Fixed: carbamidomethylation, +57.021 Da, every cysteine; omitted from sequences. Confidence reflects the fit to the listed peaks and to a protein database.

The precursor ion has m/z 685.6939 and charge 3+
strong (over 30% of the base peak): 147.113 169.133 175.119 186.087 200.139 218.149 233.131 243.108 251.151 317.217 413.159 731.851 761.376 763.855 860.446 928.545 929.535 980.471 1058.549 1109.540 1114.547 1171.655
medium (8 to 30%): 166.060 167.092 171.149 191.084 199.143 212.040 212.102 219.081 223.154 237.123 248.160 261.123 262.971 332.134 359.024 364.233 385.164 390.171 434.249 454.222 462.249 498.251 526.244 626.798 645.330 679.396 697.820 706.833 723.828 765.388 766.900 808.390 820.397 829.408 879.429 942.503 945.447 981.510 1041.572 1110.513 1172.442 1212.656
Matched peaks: {"147.113": "y_1+ +K", "218.149": "y_2+ +A", "317.217": "y_3+ +V", "679.396": "y_12++", "219.081": "b_2+ +M(+15.99)A", "413.159": "b_4+ +GH", "526.244": "b_5+ +L", "706.833": "b_13++", "763.855": "b_14++ +N", "820.397": "b_15++ +L", "200.139": "y_2-H2O+", "212.102": "b_3-CH4SO+", "462.249": "b_5-CH4SO+", "697.820": "b_13-H2O++", "191.084": "a_2+", "385.164": "a_4+", "498.251": "a_5+"}
Match: M(+15.99)AGHLGDERVTTQNLVVAK, very strong, 99%
Mods: oxidation on M1; Elemental formula: C86H147N27O29S; Intensity explained: 32%; Backbone bonds with an ion: 10 of 18; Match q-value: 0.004; Protein: Large ribosomal subunit protein uL3 (rplC, N0B3W3)

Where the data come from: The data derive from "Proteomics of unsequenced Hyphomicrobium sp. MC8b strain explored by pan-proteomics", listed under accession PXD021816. Taxonomy: Hyphomicrobium sp. MC8b. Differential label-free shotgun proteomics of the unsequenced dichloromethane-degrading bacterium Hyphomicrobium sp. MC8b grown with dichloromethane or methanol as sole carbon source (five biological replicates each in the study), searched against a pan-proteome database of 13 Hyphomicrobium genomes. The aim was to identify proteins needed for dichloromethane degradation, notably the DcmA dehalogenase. Experimental condition: strain: MC8b; material: cells; medium: mineral minimal medium; time: exponential phase; genome: PRJEB40967. Protein digestion was performed with trypsin. Instrument: Q Exactive HF.